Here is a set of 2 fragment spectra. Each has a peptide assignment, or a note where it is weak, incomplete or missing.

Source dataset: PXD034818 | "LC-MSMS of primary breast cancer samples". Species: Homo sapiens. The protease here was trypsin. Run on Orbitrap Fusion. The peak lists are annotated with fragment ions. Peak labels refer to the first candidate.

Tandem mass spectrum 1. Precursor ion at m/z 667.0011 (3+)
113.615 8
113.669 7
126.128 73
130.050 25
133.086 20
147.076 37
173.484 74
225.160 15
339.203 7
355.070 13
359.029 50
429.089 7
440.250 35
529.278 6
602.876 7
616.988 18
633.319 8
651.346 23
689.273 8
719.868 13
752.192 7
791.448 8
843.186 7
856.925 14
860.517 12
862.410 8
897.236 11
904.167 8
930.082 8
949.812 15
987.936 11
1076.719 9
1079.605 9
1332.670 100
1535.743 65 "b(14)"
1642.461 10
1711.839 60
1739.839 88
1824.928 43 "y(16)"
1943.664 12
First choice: DGKLIKNNASTDYDLSDK at M+2
Confidence: outside chance, 35%

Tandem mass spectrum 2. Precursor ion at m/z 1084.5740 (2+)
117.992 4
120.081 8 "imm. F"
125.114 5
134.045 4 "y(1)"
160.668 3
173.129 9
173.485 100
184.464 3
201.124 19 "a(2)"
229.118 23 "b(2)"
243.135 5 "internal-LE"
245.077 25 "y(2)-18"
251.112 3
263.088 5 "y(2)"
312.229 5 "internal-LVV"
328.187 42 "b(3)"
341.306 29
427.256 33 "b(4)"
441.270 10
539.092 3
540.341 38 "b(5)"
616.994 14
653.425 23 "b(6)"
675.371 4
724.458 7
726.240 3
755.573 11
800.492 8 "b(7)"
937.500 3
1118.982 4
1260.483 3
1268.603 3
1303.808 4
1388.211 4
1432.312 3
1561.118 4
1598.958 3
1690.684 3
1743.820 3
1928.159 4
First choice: DLVVLLFETALLSSGFSLED
Confidence: probable, 90%